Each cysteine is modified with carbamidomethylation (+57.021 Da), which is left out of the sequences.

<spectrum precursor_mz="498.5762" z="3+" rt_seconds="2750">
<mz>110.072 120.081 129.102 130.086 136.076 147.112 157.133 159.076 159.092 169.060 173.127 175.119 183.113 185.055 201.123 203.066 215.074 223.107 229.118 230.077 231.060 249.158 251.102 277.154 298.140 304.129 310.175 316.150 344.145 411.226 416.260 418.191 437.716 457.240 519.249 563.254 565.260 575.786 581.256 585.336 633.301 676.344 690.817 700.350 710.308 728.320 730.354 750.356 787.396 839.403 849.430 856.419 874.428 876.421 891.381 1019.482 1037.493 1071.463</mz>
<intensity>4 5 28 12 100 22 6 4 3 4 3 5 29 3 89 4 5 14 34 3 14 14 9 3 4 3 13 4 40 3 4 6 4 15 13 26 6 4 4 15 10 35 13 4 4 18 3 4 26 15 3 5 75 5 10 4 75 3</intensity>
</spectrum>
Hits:
1) LDN[+0.9840]IYSSDKFYK (0.99)
Molecular formula: C69H100N14O23 | Calculated mass: 1492.7086 Da | Matched intensity: 68% | Cleavages seen: 9 of 11 | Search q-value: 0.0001
Marked peaks: imm F = 120.081, y1-H2O = 129.102, y1-NH3 = 130.086, imm Y = 136.076, y1 = 147.112, int SD-H2O = 185.055, a2 = 201.123, int SD = 203.066, int YS-CO = 223.107, b2 = 229.118, int DN[+0.9840] = 231.060, int IY-CO = 249.158, int YS = 251.102, int IY = 277.154, y2 = 310.175, a3 = 316.150, b3 = 344.145, int SSDK = 418.191, y7²⁺ = 437.716, y3 = 457.240, b9²⁺ = 519.249, y9²⁺ = 575.786, y4 = 585.336, y10²⁺ = 633.301, y11²⁺ = 690.817, y6 = 787.396, y7-H2O = 856.419, y7 = 874.428, b8-H2O = 891.381

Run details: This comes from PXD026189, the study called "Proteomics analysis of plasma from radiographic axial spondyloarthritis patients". The origin of the sample is Homo sapiens. Plasma proteomics of biologic-naive axial spondyloarthritis patients before and during treatment with the TNF inhibitor adalimumab, sampled at baseline, day 3-5, week 2 and week 14. Patients were classified as responders or non-responders by ASAS20 at week 14 to find markers of treatment effect and response. Experimental condition: material: depleted plasma; treatment: adalimumab; clinical group: axial spondyloarthritis, non-responder. Digestion: trypsin. Tandem mass spectra were obtained on Q Exactive HF.